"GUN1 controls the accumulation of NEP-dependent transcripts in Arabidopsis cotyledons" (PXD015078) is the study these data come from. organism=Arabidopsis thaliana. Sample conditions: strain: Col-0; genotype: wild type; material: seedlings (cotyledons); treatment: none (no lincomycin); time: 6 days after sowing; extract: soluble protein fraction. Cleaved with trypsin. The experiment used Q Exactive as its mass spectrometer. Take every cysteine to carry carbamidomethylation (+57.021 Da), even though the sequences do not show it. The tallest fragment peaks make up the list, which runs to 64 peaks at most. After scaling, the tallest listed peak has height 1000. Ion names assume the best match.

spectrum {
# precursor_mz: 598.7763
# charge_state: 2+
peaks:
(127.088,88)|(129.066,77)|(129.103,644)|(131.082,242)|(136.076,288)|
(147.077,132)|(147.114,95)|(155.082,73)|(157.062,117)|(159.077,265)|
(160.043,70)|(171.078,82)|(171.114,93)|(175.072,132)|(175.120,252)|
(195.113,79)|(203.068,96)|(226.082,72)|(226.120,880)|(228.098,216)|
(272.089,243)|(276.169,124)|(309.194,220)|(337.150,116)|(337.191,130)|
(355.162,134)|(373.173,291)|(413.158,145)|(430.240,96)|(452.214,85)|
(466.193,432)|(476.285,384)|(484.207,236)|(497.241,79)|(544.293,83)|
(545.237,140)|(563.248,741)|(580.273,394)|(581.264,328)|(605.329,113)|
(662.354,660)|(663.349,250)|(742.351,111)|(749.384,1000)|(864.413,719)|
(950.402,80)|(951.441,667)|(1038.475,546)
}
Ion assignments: 131.082: a(2), 147.077: internal SS-28, 157.062: internal SS-18, 159.077: b(2), 175.072: internal SS, 175.120: y(1), 203.068: internal SD, 228.098: b(3)-18, 276.169: y(2), 476.285: y(4), 605.329: y(5), 662.354: y(6), 749.384: y(7), 864.413: y(8), 951.441: y(9), 1038.475: y(10)
Ranking:
* ASSSDSGESITR (prob. 0.99)
Mods: none | Chemical formula: C45H77N15O23 | Monoisotopic mass: 1195.5317 Da | Error: +5.3 ppm | Matched intensity: 45% | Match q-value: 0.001 | Peptide ends: one end was not made by the enzyme | Stretches of unproven order: A1-S2, S9-I10